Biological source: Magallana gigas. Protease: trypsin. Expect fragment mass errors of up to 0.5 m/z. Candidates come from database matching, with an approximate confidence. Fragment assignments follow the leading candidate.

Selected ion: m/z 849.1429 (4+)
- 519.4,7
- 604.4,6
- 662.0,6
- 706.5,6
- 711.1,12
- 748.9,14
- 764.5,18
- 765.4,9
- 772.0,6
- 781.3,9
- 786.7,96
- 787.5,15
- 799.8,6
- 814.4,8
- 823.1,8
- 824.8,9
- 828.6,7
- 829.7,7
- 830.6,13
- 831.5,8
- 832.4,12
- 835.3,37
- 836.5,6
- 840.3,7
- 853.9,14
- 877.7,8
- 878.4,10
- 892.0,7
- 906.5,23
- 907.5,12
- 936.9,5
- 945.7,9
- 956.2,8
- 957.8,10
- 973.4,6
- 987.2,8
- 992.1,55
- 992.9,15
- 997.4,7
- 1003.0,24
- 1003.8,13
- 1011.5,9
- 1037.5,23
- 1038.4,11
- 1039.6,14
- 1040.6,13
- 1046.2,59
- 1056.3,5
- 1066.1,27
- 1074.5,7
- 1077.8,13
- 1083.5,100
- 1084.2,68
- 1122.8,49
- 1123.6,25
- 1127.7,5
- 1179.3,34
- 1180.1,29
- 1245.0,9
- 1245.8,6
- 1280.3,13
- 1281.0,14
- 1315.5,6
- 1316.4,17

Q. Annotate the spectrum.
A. 604.4 is y5, 764.5 is y6 +C(cam), 835.3 is y7 +A, 906.5 is y8 +A, 1037.5 is y9 +M, 519.4 is y9 2+, 706.5 is y12 2+ +FNI, 892.0 is y15 2+ +HYA, 997.4 is b10, 992.1 is b18 2+, 1122.8 is b20 2+ +FN, 748.9 is b20 3+, 1179.3 is b21 2+ +I, 786.7 is b21 3+, 1245.0 is b22 2+ +M, 1280.3 is b23 2+ +A, 853.9 is b23 3+, 877.7 is b24 3+ +A, 1003.0 is b27 3+ +C(cam)ES, 1083.5 is b29 3+ +QI, 878.4 is b9-H2O, 765.4 is y6 13C, 836.5 is y7 13C, 907.5 is y8 13C, 1038.4 is y9 13C

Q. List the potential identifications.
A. NHGVVAC(cam)GTTVEEAWHYAFNIMAAC(cam)ESQIK (confidence 99%)